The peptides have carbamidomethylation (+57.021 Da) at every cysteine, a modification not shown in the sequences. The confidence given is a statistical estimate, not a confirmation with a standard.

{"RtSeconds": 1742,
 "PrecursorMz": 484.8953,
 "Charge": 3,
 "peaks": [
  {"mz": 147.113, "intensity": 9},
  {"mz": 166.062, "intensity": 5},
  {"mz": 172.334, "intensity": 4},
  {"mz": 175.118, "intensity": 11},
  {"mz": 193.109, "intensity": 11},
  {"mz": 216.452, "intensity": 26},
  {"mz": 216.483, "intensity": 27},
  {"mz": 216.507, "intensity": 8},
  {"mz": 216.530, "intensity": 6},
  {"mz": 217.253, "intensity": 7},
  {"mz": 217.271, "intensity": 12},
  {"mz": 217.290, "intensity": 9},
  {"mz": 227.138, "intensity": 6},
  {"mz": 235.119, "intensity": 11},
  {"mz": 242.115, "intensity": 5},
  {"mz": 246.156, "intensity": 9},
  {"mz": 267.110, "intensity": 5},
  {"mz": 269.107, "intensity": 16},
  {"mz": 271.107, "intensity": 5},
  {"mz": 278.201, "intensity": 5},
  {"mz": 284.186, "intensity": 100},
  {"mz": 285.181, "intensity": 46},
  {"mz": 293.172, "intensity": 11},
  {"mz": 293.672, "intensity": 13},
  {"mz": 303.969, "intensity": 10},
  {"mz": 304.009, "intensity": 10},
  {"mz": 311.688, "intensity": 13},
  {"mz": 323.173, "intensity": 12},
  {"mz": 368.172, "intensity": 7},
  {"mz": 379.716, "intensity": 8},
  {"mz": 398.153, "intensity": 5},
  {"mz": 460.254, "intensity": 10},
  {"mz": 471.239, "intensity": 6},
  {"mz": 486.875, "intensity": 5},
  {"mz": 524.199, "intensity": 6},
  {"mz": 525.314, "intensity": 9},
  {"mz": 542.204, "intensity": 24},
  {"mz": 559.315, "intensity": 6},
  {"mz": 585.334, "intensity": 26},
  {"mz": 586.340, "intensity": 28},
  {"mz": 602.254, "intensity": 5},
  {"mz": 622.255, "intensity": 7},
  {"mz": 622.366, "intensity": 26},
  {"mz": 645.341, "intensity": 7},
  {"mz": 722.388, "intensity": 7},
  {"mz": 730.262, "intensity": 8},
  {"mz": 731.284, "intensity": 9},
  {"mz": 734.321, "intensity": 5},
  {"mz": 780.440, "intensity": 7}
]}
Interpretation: HMADSMGTPHLQK (high)
PTMs: none; Chemical formula: C60H97N19O19S2; Monoisotopic mass: 1451.6650 Da; Matched intensity: 19%; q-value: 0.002; Protein: Dynamin-2 isoform X1 (dnm3b, A0AC58H7K5)
Marked peaks:
147.113  y1
269.107  b2
311.688  y5^2+
524.199  b5-H2O
525.314  y4
542.204  b5
622.366  y5
730.262  b7
780.440  y7

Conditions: Sample source (organism): Danio rerio. Sample details: material: photoreceptor outer segments (retina); genotype: bbs1 knockout; time: adult, 5 months; extract: sucrose gradient enriched outer segments. The sample was digested using trypsin. Spectra from Q Exactive HF, fragmentation method HCD.